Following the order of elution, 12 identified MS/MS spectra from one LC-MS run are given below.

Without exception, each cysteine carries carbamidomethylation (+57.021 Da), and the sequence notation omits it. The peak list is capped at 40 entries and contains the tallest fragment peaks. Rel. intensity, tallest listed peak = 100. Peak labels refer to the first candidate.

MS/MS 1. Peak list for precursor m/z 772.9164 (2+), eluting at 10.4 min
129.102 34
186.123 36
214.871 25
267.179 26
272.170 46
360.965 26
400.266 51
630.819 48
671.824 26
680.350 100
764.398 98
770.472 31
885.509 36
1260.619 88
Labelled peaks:
mz,ion
680.35,y11^2
764.40,precursor-NH3^2
1260.62,y10
400.27,y3
630.82,y10^2
272.17,y2
186.12,b2
885.51,y7
770.47,y6
267.18,b3-H2O
Sequence: GKVTNCDKLEKPR (90%)
Theoretical neutral mass: 1543.8141 Da
Bond coverage: 6 of 12
From protein: Chitin-binding type-2 domain-containing protein (100122740, A0A7M7LJH6)
Order not fixed by the main ion series: G1-K2, T4-C6, K8-E10, P12-R13

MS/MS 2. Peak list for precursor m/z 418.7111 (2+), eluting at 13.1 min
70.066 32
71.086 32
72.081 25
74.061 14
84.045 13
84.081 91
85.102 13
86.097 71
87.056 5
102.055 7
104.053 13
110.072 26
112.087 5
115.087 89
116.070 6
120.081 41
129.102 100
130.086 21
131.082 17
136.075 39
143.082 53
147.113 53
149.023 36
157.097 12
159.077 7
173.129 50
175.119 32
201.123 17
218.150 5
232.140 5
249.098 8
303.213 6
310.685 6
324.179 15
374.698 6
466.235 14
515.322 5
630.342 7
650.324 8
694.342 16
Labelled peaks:
mz,ion
129.10,y1-H2O
84.08,imm(K-NH3)
115.09,a2
86.10,imm(L/I)
147.11,y1
143.08,b2
130.09,y1-NH3
694.34,y6
466.24,y4
74.06,imm(T)
104.05,imm(M)
630.34,y6-CH4SO
515.32,y5-CH4SO
Sequence: AADLM(ox)ATK (90%)
Theoretical neutral mass: 835.4110 Da
Bond coverage: 3 of 7
From protein: Multifunctional fusion protein (A0A7M7LJ07)
Order not fixed by the main ion series: D3-L4, M5-T7

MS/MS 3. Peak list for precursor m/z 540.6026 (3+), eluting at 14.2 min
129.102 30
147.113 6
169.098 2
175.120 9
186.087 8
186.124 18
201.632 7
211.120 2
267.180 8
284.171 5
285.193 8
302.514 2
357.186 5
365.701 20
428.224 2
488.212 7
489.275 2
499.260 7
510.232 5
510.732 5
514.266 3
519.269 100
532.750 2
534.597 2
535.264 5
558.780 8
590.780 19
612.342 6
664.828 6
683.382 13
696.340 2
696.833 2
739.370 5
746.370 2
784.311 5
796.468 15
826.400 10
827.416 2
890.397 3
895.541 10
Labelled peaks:
mz,ion
519.27,precursor-CH4SO^3
365.70,y6^2
826.40,b8-CH4SO
175.12,y1
201.63,y3^2
664.83,y12-CH4SO^2
357.19,y6-NH3^2
890.40,b8
514.27,y4-NH3
211.12,b2-NH3
534.60,precursor-H2O^3
428.22,b4
696.83,y12^2
827.42,y7-H2O
Sequence: ARAEM(ox)LSDQAEARR (90%)
Theoretical neutral mass: 1618.7846 Da
Bond coverage: 5 of 13
From protein: Ribosomal protein L19 (100122206, A0A7M7QWL6)
Order not fixed by the main ion series: A1-R2, A3-E4, M5-D8, Q9-E11, A12-R13

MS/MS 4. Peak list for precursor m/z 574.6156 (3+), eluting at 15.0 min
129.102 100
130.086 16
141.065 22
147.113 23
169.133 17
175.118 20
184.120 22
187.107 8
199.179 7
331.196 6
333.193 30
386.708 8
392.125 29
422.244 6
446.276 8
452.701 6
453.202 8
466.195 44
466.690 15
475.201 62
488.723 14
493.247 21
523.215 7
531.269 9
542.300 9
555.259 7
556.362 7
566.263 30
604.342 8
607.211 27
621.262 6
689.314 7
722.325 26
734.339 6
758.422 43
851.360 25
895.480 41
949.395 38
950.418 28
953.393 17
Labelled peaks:
mz,ion
129.10,b2^2
950.42,y9
722.33,y7
851.36,y8
493.25,y4
175.12,y1
386.71,b6^2
Sequence: KKTNHYVEGGDFGNR (90%)
Theoretical neutral mass: 1720.8281 Da
Bond coverage: 6 of 14
From protein: Large ribosomal subunit protein uL30 (100122272, A0A7M7QV56)
Order not fixed by the main ion series: T3-Y6, G9-D11, F12-N14

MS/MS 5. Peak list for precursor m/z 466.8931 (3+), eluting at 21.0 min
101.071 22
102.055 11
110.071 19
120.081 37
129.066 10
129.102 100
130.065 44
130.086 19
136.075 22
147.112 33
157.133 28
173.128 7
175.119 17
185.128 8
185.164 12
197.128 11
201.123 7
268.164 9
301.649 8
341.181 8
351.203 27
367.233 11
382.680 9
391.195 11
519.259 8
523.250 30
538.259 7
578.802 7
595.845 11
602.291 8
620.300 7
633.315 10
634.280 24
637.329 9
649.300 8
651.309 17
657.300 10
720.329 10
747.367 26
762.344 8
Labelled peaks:
mz,ion
129.10,y1-H2O
120.08,imm(F)
147.11,y1
523.25,y5
351.20,y3
634.28,y6-NH3
101.07,imm(Q)
130.09,y1-NH3
651.31,y6
391.20,b3
762.34,y7-NH3
301.65,b5-H2O^2
519.26,b4
602.29,b5-H2O
620.30,b5
Sequence: KFDQTQQGDGFK (99%)
Theoretical neutral mass: 1397.6575 Da
Bond coverage: 7 of 11
From protein: FK506-binding protein (100116880, A0A7M7G7T9)
Order not fixed by the main ion series: K1-D3, G8-D9, G10-F11

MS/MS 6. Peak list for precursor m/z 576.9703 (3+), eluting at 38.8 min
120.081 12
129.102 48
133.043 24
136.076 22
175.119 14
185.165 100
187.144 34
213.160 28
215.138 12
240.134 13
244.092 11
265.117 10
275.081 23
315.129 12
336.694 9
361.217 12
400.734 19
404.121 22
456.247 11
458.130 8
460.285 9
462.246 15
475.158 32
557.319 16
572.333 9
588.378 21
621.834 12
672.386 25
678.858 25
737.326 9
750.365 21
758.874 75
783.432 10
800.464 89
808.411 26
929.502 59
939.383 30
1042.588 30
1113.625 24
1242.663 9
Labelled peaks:
mz,ion
185.17,a2
800.46,y7
758.87,y13^2
929.50,y8
475.16,int CNEA
1042.59,y9
213.16,b2
808.41,y14^2
678.86,y12^2
1113.63,y10
133.04,imm(C(cam))
275.08,int CN
404.12,int CNE
588.38,y5
750.37,y13-NH3^2
400.73,y7^2
557.32,y10^2
175.12,y1
315.13,int NEA
621.83,y11^2
361.22,y3
456.25,y8-H2O^2
244.09,int NE
783.43,y7-NH3
460.29,y4
1242.66,y11
Sequence: IVCNEAIEPDKVSVR (99%)
Theoretical neutral mass: 1727.8876 Da
Bond coverage: 12 of 14
From protein: Glycylpeptide N-tetradecanoyltransferase (A0A7M7QFJ6)
Order not fixed by the main ion series: P9-D10, S13-V14

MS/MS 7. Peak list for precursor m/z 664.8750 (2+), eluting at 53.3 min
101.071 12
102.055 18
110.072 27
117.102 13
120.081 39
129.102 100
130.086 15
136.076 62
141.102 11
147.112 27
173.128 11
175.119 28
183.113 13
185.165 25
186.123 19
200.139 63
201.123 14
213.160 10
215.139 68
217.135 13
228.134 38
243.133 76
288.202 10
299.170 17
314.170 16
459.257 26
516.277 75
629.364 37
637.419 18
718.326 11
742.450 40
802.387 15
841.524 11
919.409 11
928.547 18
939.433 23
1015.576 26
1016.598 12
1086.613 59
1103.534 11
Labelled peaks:
mz,ion
129.10,y1-H2O
243.13,b2
516.28,y5
215.14,a2
1086.61,y11
742.45,y7
629.36,y6
147.11,y1
459.26,y4
1015.58,y10
185.17,int VL-CO
928.55,y9
102.06,imm(E)
314.17,b3
130.09,y1-NH3
841.52,y8
213.16,int VL
Sequence: IEASSVLLGPNTK (99%)
Theoretical neutral mass: 1327.7347 Da
Bond coverage: 9 of 12
From protein: 6-phosphogluconate dehydrogenase, decarboxylating (100120510, A0A7M7GBH5)
Order not fixed by the main ion series: I1-E2, P10-T12

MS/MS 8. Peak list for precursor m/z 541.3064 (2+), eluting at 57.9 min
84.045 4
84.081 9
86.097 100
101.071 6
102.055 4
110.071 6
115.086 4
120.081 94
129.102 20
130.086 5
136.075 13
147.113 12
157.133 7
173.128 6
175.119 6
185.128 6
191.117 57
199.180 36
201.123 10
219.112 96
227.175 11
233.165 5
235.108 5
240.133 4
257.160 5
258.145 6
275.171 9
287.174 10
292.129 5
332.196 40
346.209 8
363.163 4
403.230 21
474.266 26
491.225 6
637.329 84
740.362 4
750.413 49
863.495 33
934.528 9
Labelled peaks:
mz,ion
86.10,imm(L/I)
219.11,b2
120.08,imm(F)
637.33,y6
191.12,a2
750.41,y7
332.20,b3
199.18,int LI-CO
863.50,y8
474.27,y5
403.23,y4
129.10,y1-H2O
136.08,imm(Y)
147.11,y1
227.18,int LI
84.08,imm(K-NH3)
934.53,y9
275.17,y2
346.21,y3
157.13,int AL-CO
258.15,y2-NH3
101.07,imm(Q)
185.13,int AL
292.13,int YAG
130.09,y1-NH3
235.11,int YA
257.16,y2-H2O
84.05,imm(Q-NH3)
363.16,int YAGA
Sequence: FALIYAGAQK (99%)
Theoretical neutral mass: 1080.5968 Da
Bond coverage: 9 of 9
From protein: phosphoserine transaminase (100116064, A0A7M7LLB6)
Order not fixed by the main ion series: none

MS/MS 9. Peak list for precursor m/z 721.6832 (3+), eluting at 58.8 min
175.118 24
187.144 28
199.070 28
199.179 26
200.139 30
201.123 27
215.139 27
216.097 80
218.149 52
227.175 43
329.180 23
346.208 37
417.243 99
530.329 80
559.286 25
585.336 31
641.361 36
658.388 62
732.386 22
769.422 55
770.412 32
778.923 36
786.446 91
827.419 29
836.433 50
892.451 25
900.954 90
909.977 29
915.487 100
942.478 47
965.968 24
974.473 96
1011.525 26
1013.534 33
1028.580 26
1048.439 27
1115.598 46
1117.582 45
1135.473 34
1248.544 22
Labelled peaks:
mz,ion
915.49,y8
417.24,y4
974.47,y17^2
786.45,y7
900.95,y16^2
216.10,b2
530.33,y5
658.39,y6
769.42,y7-NH3
218.15,y2
836.43,y15^2
942.48,y17-CH4SO^2
1115.60,y10
346.21,y3
641.36,y6-NH3
778.92,y14^2
1135.47,b10
770.41,y14-NH3^2
200.14,y2-H2O
199.07,b2-NH3
201.12,y2-NH3
1048.44,b9
1028.58,y9
892.45,y16-NH3^2
965.97,y17-NH3^2
329.18,y3-NH3
1248.54,b11
Sequence: TNM(ox)EDDRVASLEQQLAQAK (99%)
Theoretical neutral mass: 2162.0274 Da
Bond coverage: 13 of 18
Order not fixed by the main ion series: T1-N2, D6-A9, A18-K19

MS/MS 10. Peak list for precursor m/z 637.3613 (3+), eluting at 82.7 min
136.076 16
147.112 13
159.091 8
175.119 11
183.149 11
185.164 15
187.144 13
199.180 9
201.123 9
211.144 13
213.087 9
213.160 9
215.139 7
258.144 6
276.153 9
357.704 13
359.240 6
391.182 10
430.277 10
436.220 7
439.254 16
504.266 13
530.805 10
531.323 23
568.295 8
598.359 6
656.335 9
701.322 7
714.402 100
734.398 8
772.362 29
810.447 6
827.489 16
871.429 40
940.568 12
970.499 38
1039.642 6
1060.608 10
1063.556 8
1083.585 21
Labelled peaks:
mz,ion
714.40,y6
871.43,b7
970.50,b8
772.36,b6
1083.59,b9
439.25,int PLID
827.49,y7
185.16,int VL-CO
357.70,y6^2
147.11,y1
211.14,int IP
504.27,y4
940.57,y8
183.15,int IP-CO
391.18,y3
276.15,y2
213.16,int VL
568.30,int PLIDE
159.09,imm(W)
701.32,b5
436.22,b7^2
1039.64,y9
258.14,y2-H2O
Sequence: KQEWEAVVLIPLIDEK (99%)
Theoretical neutral mass: 1909.0561 Da
Bond coverage: 10 of 15
From protein: 5'-3' exoribonuclease 2 (100119339, A0A7M7IUX8)
Order not fixed by the main ion series: K1-E5, P11-L12

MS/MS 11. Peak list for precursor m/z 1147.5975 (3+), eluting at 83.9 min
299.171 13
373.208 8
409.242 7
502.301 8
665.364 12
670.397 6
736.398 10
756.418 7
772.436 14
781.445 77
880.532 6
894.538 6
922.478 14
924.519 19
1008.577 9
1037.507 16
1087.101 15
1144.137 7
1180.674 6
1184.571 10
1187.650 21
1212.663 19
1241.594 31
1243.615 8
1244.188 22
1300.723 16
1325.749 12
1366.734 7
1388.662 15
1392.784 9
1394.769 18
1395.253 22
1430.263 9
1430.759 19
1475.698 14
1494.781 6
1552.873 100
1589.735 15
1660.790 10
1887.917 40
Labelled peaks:
mz,ion
1244.19,y24^2
1187.65,y23^2
1430.76,y28^2 M+1
924.52,y18^2
1394.77,y27^2
1300.72,y25^2
1087.10,y21^2
1430.26,y28^2
1392.78,y14
409.24,int TPLP
1144.14,y22^2
1494.78,y29^2
880.53,y8
670.40,y6
Sequence: YGMTEAGMILSNPLDGERIPGTVGTPLPGVEIR (90%)
Theoretical neutral mass: 3439.7480 Da
Bond coverage: 12 of 32
From protein: Uncharacterized protein (100123908, A0A7M7QZR4)
Order not fixed by the main ion series: Y1-T4, G7-M8, P13-D15, G16-I19, P20-T25, P26-L27, P28-R33

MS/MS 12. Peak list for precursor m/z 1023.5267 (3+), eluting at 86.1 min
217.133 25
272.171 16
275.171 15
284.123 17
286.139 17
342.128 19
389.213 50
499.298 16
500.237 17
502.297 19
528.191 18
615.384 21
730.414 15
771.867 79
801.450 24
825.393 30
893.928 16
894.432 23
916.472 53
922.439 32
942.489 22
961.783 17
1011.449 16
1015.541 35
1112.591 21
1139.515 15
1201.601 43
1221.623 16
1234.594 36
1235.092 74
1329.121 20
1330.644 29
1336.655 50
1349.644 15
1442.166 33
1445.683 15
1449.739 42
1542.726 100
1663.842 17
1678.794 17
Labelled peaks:
mz,ion
1542.73,y15
771.87,y15^2
916.47,y9
389.21,y4
1201.60,y12
1015.54,y10
922.44,y18^2
1330.64,y13
801.45,y8
894.43,y17^2 M+1
942.49,b9
1112.59,b11
615.38,y6
342.13,int PDE
502.30,y5
528.19,int PDEGE
286.14,int GEV
893.93,y17^2
1445.68,y14
730.41,y7
275.17,y3
Sequence: VTLQSENGILGLGPFPDEGEVDADLINAGK (90%)
Theoretical neutral mass: 3067.5350 Da
Bond coverage: 16 of 29
From protein: Succinyl-CoA:3-ketoacid-coenzyme A transferase (A0A7M7LMG6)
Order not fixed by the main ion series: V1-I9, L10-G11, P14-F15, G19-E20, A28-K30

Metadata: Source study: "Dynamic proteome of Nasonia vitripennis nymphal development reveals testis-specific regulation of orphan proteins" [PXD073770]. The specimen is from Nasonia vitripennis. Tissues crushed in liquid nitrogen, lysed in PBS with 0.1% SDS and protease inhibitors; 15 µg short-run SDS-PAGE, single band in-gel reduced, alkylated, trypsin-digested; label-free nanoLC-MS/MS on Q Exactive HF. Proteolysis was carried out with trypsin. Acquisition was done on Q Exactive HF.